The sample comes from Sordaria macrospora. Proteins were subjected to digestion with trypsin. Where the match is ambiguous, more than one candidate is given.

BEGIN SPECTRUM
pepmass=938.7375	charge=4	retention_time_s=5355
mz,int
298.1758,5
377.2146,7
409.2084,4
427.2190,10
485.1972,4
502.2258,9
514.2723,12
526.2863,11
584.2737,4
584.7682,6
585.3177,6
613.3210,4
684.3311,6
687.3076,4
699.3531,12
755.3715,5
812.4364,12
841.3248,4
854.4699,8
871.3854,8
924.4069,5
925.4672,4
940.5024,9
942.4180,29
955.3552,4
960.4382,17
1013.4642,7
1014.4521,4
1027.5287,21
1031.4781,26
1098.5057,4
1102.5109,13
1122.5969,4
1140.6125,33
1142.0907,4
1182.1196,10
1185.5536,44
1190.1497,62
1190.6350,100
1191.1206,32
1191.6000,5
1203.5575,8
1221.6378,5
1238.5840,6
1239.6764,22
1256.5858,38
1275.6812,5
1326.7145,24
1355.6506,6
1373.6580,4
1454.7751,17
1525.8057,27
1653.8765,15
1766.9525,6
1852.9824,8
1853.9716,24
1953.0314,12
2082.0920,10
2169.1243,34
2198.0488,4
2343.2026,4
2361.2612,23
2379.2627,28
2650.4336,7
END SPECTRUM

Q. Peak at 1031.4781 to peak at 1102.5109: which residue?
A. Subtraction gives 71.0328, which matches the residue mass of alanine (A) (71.0371).

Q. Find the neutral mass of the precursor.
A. 3750.921 Da [(m/z − 1.00728) × 4].

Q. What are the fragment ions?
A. 377.2146 y3; 514.2723 y4; 585.3177 y5; 699.3531 y6; 812.4364 y7; 940.5024 y8; 1027.5287 y9; 1140.6125 y10; 1239.6764 y11; 1326.7145 y12; 1454.7751 y13; 1525.8057 y14; 1653.8765 y15; 1766.9525 y16; 1853.9716 y17; 1953.0314 y18; 2082.0920 y19; 2169.1243 y20; 2379.2627 y22; 1190.1497 y22^2; 2650.4336 y25; 502.2258 b5; 687.3076 b8; 960.4382 b11; 1031.4781 b12; 1102.5109 b13; 1203.5575 b14; 1373.6580 b16; 1122.5969 y10-H2O; 2361.2612 y22-H2O; 485.1972 b5-NH3; 871.3854 b10-H2O; 942.4180 b11-H2O; 1013.4642 b12-H2O; 1014.4521 b12-NH3; 1185.5536 b14-H2O; 1256.5858 b15-H2O; 1355.6506 b16-H2O; 298.1758 int. PLS; 427.2190 int. PLSE; 526.2863 int. PLSEV; 613.3210 int. PLSEVS

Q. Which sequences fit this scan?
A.
1. SATNQGGATTAAATAVPLSEVSLQAQSVLSQLNAHTTR 99%

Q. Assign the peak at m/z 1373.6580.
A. The peak at m/z 1373.6580 is b16: the first 16 residues (SATNQGGATTAAATAV), charge 1+.

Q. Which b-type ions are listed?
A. b5, b8, b11, b12, b13, b14 and b16.

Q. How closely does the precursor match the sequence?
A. m/z calculated: 938.7357. Resulting error: +1.9 ppm.